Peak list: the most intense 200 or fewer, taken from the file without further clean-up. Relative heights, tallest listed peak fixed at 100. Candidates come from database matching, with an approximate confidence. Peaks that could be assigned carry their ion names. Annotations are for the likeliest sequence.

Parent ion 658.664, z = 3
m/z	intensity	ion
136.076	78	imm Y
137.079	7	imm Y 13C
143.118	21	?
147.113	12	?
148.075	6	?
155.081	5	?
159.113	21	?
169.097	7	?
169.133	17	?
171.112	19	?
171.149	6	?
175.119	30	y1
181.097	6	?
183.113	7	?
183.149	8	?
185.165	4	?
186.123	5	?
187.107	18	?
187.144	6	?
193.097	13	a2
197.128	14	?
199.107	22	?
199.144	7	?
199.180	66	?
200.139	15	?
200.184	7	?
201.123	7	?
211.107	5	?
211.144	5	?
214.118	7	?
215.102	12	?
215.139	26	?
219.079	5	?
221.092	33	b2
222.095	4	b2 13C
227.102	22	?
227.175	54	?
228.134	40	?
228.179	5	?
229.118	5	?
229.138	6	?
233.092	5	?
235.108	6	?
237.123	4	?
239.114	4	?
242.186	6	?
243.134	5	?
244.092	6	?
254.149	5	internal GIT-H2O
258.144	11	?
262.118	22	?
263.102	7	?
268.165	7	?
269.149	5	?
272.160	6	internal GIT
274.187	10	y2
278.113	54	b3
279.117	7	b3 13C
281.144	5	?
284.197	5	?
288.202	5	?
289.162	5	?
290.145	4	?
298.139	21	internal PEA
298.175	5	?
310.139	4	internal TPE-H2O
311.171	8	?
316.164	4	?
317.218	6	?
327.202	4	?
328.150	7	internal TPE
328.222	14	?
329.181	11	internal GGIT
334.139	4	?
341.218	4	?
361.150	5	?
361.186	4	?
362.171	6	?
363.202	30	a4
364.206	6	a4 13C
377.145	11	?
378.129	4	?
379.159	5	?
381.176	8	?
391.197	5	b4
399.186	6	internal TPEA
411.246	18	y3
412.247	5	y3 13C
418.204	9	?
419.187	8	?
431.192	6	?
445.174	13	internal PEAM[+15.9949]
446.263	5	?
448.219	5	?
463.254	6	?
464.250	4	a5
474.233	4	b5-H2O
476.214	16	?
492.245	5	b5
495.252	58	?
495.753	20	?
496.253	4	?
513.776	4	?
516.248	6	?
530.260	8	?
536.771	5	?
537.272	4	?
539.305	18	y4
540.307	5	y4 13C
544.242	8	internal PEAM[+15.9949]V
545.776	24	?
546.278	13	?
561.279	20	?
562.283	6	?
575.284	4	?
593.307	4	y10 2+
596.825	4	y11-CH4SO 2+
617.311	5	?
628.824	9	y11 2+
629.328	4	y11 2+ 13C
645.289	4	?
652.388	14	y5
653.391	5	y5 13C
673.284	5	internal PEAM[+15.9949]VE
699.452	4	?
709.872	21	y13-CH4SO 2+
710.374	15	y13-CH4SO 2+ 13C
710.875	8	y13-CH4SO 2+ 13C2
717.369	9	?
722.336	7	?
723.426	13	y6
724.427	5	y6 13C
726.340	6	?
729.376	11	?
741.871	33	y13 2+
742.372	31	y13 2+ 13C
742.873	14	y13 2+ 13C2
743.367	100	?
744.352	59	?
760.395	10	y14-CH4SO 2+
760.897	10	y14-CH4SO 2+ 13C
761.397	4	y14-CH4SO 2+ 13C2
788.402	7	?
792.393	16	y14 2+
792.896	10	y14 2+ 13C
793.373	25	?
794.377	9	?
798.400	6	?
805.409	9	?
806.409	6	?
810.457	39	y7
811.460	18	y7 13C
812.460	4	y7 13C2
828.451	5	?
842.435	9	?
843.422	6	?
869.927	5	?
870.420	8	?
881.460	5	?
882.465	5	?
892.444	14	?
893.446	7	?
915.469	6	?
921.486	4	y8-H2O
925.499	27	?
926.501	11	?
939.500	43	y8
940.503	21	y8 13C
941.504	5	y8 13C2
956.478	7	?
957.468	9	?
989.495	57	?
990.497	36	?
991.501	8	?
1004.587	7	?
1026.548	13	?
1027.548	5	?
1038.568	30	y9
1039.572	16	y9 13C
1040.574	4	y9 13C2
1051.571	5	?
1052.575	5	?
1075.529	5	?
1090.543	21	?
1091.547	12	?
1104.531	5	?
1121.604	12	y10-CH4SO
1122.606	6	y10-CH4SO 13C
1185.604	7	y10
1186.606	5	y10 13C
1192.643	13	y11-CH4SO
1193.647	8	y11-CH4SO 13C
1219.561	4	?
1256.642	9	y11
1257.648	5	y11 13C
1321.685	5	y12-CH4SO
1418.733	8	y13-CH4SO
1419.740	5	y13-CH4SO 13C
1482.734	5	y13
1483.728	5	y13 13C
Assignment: YGGITPEAM[+15.9949]VESALQHVR
Confidence: high, 99%
Modifications: oxidation on M9
Elemental formula: C85H136N24O28S
Monoisotopic mass: 1972.9677 Da
Bond coverage: 15 of 17
Neutral mass: 1972.970 Da
Residues whose order the peaks leave open: Y1-G2, P6-E7
Likely co-fragmented peptide: LNVPSPDFGELK, charge 2, m/z 658.35; its peaks: y1 at 147.113; b2 at 228.134; b3 at 327.202; y4 at 446.263; y7 at 805.409; y8 at 892.444; y9 at 989.495

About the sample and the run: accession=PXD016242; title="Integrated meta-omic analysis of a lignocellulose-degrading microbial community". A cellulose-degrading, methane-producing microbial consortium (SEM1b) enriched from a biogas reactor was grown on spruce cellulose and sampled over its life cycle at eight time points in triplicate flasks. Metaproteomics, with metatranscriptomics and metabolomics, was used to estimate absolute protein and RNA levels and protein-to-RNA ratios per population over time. Conditions of this sample: organism: SEM1b microbial consortium (Ruminiclostridium thermocellum, Coprothermobacter proteolyticus, Methanothermobacter thermautotrophicus and others); material: cells from culture; medium: spruce cellulose medium; time: 13 h. enzyme=trypsin. Acquisition details: instrument Q Exactive, fragmentation HCD.